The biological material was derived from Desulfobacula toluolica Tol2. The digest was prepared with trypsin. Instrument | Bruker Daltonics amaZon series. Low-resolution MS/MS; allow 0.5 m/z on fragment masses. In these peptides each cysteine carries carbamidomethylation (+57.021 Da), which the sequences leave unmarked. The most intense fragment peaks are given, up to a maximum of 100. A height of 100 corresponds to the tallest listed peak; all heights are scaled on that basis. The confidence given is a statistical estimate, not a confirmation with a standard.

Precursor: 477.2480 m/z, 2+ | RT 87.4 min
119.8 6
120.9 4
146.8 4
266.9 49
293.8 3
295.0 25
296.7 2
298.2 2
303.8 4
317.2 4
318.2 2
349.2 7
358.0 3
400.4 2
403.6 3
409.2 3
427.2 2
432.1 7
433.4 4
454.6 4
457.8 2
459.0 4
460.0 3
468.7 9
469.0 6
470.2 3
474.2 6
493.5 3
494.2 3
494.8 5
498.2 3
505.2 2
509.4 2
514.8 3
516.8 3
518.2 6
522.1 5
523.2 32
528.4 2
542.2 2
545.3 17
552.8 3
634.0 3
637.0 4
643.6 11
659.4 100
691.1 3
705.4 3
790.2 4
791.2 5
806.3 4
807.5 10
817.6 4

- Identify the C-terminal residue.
  Lysine, K.

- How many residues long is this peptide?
  8 residues in total.

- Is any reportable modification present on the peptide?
  Nope.

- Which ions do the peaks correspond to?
    266.9 a2
  295.0 b2
  317.2 y3
  409.2 b3
  432.1 y4
  505.2 b4-NH3
  522.1 b4
  545.3 y5
  659.4 y6
  691.1 b6-NH3
  790.2 b7-NH3
  806.3 y7
  807.5 b7

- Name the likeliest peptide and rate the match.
  FFNIDAVK [98%]

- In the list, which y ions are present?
  y3, y4, y5, y6 and y7.

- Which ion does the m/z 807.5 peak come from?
  The ion at m/z 807.5 is b7, corresponding to the first 7 residues (FFNIDAV), charge 1+.

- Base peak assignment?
  The identity of the m/z 659.4 peak is y6: the last 6 residues (NIDAVK), charge 1+.